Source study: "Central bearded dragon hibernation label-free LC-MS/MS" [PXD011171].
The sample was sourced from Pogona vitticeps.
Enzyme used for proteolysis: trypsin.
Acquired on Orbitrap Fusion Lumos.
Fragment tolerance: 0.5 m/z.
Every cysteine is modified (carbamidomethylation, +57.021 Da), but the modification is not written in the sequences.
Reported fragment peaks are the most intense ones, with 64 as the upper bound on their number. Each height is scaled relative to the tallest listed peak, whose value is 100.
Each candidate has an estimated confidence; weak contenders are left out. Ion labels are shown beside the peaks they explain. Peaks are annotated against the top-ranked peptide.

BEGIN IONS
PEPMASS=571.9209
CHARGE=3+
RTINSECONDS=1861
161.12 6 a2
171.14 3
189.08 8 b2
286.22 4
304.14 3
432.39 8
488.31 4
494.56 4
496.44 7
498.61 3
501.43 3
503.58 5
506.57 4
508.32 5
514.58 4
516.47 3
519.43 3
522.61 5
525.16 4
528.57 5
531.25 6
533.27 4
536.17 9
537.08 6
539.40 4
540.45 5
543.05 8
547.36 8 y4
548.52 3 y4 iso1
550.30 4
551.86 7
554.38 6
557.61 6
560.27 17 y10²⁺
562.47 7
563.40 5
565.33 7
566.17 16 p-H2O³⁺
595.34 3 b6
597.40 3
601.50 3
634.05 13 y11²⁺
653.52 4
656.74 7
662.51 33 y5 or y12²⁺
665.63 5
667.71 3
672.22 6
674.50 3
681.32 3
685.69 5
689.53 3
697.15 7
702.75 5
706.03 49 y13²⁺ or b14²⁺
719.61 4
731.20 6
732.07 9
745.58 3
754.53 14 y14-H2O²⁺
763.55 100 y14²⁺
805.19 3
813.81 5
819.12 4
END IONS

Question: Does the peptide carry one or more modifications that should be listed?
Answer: The answer is no.

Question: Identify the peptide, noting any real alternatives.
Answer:
  STDSGFQQGGSDSRER, 99%

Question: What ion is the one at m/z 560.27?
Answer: The m/z 560.27 peak is y10²⁺, meaning the last 10 residues (QQGGSDSRER), charge 2+.

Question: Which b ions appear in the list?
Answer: b2 and b6.

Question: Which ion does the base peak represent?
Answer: The peak at m/z 763.55 belongs to y14²⁺, i.e. the last 14 residues (DSGFQQGGSDSRER), charge 2+.

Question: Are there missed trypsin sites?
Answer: The missed-cleavage count is 1, with no cut after R14.